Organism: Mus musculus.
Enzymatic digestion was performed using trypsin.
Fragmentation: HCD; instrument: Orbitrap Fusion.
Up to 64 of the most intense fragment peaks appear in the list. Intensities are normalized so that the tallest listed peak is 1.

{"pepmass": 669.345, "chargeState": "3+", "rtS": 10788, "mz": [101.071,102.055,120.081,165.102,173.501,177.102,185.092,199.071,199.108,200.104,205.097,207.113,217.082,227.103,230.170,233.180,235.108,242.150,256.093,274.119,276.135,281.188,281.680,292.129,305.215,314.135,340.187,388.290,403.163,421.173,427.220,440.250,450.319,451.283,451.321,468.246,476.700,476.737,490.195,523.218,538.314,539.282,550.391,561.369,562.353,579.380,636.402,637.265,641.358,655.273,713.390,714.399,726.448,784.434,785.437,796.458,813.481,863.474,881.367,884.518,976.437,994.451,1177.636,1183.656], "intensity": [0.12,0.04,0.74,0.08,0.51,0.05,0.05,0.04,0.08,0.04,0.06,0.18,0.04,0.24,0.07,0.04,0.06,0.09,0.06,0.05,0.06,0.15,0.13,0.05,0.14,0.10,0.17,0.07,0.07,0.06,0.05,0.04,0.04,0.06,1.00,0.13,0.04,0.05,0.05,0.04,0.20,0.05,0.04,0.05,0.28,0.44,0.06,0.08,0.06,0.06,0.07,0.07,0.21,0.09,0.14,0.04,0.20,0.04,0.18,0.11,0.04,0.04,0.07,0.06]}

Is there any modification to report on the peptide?
Yes, list a TMTpro tag on K15.

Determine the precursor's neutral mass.
2005.013 Da, found by subtracting 1.00728 from the m/z and multiplying the difference by 3.

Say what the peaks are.
101.071 Imm-Q, 102.055 Imm-E, 120.081 Imm-F, 177.102 a2+, 185.092 SP internal, 199.071 SE-H2O internal, 199.108 PE-CO internal, 200.104 QA internal, 205.097 b2+, 207.113 FS-CO internal, 217.082 SE internal, 227.103 PE internal, 235.108 FS internal, 242.150 LQ internal, 274.119 b3-H2O+, 276.135 FQ internal, 281.680 y2-NH3++, 292.129 b3+, 305.215 tag ion, 314.135 SPE internal, 340.187 PEL internal, 403.163 b4-H2O+, 421.173 b4+, 427.220 SPEL internal, 451.321 y1+, 468.246 PELQ internal, 539.282 PELQA internal, 561.369 y2-H2O+, 562.353 y2-NH3+, 579.380 y2+, 637.265 b6-H2O+, 655.273 b6+, 726.448 y3+, 784.434 y11-H2O++, 796.458 y4-NH3+, 813.481 y4+, 881.367 b8+, 884.518 y5+, 976.437 b9-H2O+, 994.451 b9+

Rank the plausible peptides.
FGSEFSPELQASFQK[+304.2071]
Chance of being right: 99%